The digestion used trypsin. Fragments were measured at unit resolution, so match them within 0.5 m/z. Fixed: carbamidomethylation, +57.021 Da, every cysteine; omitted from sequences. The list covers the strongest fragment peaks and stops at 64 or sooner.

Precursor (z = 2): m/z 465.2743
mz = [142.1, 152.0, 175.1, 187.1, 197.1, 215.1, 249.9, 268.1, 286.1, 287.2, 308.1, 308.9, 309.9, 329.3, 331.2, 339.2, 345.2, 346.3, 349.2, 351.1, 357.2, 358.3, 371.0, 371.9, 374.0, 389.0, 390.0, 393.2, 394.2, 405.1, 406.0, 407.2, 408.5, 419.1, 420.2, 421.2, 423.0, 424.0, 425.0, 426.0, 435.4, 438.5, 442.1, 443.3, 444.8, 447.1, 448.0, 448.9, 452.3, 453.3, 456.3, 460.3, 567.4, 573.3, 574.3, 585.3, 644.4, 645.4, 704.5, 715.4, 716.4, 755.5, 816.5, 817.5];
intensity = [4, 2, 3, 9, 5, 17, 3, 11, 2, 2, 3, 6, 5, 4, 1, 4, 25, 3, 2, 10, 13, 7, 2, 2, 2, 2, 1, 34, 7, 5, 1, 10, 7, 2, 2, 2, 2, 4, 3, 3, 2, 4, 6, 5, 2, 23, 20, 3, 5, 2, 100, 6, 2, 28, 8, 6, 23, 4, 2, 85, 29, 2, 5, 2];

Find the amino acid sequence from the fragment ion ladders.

The 2+ precursor ion, m/z 465.2743, has neutral mass 928.534 Da.

The y ions, taken from the C-terminus, build up from water plus a proton (19.018):
y1 175.1: +156.1 = R
y3 345.2: +170.1 = a gap that fits A + V, or G + L/I (order open)
y4 460.3: +115.1 = D
y5 573.3: +113.0 = L/I
y6 644.4: +71.1 = A
y7 715.4: +71.0 = A
y8 816.5: +101.1 = T
What is left from the last y ion to MH+: 113.0 = L/I

Starting from a proton (1.007), the b series reads from the N-terminus:
b2 215.1: +214.1 = a gap that fits D + V, or L/I + T (order open)
b4 357.2: +142.1 = tentatively A + A
b6 585.3: +228.1 = a gap that fits D + L/I, or E + V, or M + P, or N + N (order open)
MH+ minus water minus the last b ion: 326.2 = tentatively Y + Y

Reading, N- to C-terminus: LTAALD[gap 170.1]R (unresolved stretches are given as masses). Each L may be isoleucine.

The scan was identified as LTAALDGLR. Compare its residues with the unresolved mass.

170.1 = GL (calculated 170.106)
Total: 928.534 Da calculated, 928.534 Da from the precursor.

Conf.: confident, 99%
Peak annotations:
175.1	y1
187.1	a2
197.1	b2-H2O
215.1	b2
268.1	b3-H2O
329.3	a4
339.2	b4-H2O
345.2	y3
357.2	b4
452.3	b5-H2O
453.3	b5-H2O isotope
456.3	p-H2O^2+
460.3	y4
573.3	y5
574.3	y5 isotope
585.3	b6
644.4	y6
645.4	y6 isotope
715.4	y7
716.4	y7 isotope
816.5	y8
817.5	y8 isotope